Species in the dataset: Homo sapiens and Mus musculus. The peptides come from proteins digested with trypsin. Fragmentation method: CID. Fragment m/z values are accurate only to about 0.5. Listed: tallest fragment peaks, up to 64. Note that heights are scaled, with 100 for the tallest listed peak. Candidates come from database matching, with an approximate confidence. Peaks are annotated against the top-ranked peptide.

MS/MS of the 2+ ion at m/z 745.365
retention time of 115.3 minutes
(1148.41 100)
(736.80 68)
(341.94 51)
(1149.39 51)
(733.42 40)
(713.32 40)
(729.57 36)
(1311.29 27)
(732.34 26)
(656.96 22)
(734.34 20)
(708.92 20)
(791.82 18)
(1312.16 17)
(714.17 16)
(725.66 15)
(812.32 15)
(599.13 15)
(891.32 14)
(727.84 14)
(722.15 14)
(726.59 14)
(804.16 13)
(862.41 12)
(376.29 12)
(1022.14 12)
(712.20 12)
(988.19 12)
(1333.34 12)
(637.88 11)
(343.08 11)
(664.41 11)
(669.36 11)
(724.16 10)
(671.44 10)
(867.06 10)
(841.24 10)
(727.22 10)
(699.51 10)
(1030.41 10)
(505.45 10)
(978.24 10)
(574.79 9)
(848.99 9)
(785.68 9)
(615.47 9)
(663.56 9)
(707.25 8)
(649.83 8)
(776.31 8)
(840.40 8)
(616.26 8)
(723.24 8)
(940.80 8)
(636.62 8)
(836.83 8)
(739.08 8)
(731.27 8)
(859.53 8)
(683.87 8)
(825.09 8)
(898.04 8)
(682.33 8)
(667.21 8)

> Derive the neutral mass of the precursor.
The m/z less the proton mass (1.00728), all multiplied by 2, is 1488.715 Da.

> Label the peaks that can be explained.
y2+ 341.94, y5+ 599.13, b5-NH3+ 727.22, b6+ 891.32, b7+ 978.24, b9+ 1148.41, b9+ iso1 1149.39

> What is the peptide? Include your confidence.
[+229.1629]-QLGESFSGIYC[+57.0215], probability 95%

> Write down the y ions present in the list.
y2 and y5.